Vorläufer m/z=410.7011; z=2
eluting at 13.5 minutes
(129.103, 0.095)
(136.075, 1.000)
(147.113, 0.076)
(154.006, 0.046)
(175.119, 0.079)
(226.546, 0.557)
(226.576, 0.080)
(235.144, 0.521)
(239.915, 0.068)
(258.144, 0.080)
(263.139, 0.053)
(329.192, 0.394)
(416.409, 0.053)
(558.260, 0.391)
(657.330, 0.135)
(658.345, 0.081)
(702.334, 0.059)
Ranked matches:
1. YVNDGPR - 0.95
Modified residues: none | Elemental formula: C35H53N11O12 | Theoretical neutral mass: 819.3875 Da | Backbone bonds with an ion: 4 of 6 | Neutral mass: 819.388 Da | Specificity: one end was not made by the enzyme | Order not fixed by the main ion series: N3-D4, G5-P6
Explained peaks: 136.075: immonium Y; 175.119: y(1); 235.144: a(2); 263.139: b(2); 329.192: y(3); 558.260: y(5); 657.330: y(6)

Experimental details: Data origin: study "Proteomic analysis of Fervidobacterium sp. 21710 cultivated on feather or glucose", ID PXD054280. The sample: organism: Fervidobacterium sp; strain: DSM 21710; genome: CP126500. Digest: trypsin. MS used: Orbitrap Exploris 480.